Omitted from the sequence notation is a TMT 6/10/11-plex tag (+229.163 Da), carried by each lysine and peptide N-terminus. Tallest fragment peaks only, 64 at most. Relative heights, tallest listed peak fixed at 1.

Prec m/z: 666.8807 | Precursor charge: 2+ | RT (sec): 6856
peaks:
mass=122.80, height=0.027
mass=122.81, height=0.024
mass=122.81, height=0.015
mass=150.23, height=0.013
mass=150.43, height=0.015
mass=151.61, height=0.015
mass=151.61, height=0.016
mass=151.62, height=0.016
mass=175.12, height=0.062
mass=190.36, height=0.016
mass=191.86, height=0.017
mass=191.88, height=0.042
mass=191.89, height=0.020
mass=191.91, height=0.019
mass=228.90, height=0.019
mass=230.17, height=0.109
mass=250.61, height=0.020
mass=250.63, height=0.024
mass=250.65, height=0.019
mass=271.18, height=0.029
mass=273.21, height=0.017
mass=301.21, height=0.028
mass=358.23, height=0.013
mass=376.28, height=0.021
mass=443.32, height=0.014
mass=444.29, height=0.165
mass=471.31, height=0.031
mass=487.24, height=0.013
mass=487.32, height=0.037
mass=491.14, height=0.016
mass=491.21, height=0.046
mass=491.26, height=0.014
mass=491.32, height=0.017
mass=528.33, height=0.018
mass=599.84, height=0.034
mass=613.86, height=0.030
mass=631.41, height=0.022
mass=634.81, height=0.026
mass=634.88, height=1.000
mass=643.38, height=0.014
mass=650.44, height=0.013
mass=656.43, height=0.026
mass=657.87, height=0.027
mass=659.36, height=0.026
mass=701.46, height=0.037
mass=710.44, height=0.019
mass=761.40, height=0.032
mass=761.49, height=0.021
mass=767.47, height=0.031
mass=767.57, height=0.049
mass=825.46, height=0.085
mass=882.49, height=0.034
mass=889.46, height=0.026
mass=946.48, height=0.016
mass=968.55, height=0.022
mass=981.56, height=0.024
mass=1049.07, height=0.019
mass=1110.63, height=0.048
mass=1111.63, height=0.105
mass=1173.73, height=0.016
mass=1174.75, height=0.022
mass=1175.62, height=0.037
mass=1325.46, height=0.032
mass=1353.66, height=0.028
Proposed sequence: AGLGM[+15.9949]VDGVLR - 0.99
PTMs: oxidation on M5
Monoisotopic mass: 1331.7434 Da
Precursor error: +2.6 ppm
Intensity explained: 60%
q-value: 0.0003
Species: Lacticaseibacillus rhamnosus
Neutral mass: 1331.747 Da
Matched peaks:
m/z 175.12: y1+
m/z 230.17: intact tag
m/z 271.18: y2-NH3+
m/z 273.21: a1+
m/z 301.21: b1+
m/z 358.23: b2+
m/z 443.32: a3+
m/z 444.29: y4+
m/z 471.31: b3+
m/z 528.33: b4+
m/z 634.88: prec-CH4SO++
m/z 657.87: prec-H2O++
m/z 710.44: b6-CH4SO+
m/z 825.46: b7-CH4SO+
m/z 882.49: b8-CH4SO+
m/z 889.46: b7+
m/z 946.48: b8+
m/z 968.55: y10-CH4SO+
m/z 981.56: b9-CH4SO+

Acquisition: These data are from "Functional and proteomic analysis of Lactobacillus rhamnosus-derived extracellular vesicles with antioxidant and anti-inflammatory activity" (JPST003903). The sample was taken from Lacticaseibacillus rhamnosus. Vesicles lysed in 8 M urea, reduced with DTT, alkylated with iodoacetamide, trypsin digested, C18 desalted, TMT 6-plex labelled and pooled; nano-LC on PepMap C18 50 cm, 180 min gradient, Orbitrap Exploris 480. Sample conditions: strain: BS-Pro-8 (KCTC 15876BP); material: bacterial vesicles (extracellular vesicles and cell-derived vesicles, pooled); method: TMT 6-plex, nano-LC C18, Orbitrap Exploris 480; tmt channels: extracellular vesicles and cell-derived vesicles. Digestion: trypsin. Fragmentation mode: HCD.